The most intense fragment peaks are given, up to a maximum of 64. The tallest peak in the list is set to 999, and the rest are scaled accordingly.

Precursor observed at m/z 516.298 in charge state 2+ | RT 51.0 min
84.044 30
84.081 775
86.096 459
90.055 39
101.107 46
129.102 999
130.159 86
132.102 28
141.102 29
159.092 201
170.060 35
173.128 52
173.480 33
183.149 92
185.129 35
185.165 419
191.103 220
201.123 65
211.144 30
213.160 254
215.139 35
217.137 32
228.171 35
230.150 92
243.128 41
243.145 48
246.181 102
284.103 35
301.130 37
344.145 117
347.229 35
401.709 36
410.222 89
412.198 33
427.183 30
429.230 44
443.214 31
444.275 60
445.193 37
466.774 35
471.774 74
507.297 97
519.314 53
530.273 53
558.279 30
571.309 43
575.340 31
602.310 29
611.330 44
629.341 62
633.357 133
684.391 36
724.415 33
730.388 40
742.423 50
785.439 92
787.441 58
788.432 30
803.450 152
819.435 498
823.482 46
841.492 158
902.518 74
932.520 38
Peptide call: VLWNKTVTA
Probability correct: 99%
Other candidates: none
Mods: none | Backbone bonds with an ion: 7 of 8 | Protein match: StAR-related lipid transfer protein 3 (STARD3, Q14849) | Protein positions: 308-316 | Protein's organism: Homo sapiens | Precursor neutral mass: 1030.581 Da | Residues the ladder does not order: K5-T6
Marked peaks:
y1 90.06
y2 191.10
y5 519.31
y6 633.36
y7 819.44
y7++ 410.22
y8 932.52
b2 213.16
b6 742.42
b7 841.49
b8++ 471.77
y7-NH3++ 401.71
b6-H2O 724.42
b7-H2O 823.48
a2 185.17
parent-H2O++ 507.30
internal TV-CO 173.13
internal TV 201.12
internal KT 230.15
internal NK 243.15
internal WN 301.13
internal WNKT 530.27
imm K-NH3 84.08
imm L/I 86.10
imm K 101.11
imm W 159.09
Probable second peptide in the scan: KVLDDLTKV [z=2] - b2 228.17, y2 246.18, y3 347.23, b5 571.31, y5 575.34, b6 684.39, b7 785.44, y7 803.45, y8 902.52

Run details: The sample derives from Homo sapiens. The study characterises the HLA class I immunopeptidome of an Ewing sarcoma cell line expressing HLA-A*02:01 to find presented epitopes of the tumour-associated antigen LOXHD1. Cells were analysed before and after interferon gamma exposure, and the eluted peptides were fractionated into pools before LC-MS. Recorded for this sample: run type: fraction series; strain: SK-N-MC expressing HLA-A*02:01; material: cells; health: Ewing sarcoma; treatment: interferon gamma; dose: 100 IU/mL; time: 24 h; extract: HLA class I peptides (bb7.2 immunoprecipitation); fraction: 8. Sample preparation did not include digestion with a protease. Instrument used: Orbitrap Fusion. Fragmentation used: HCD.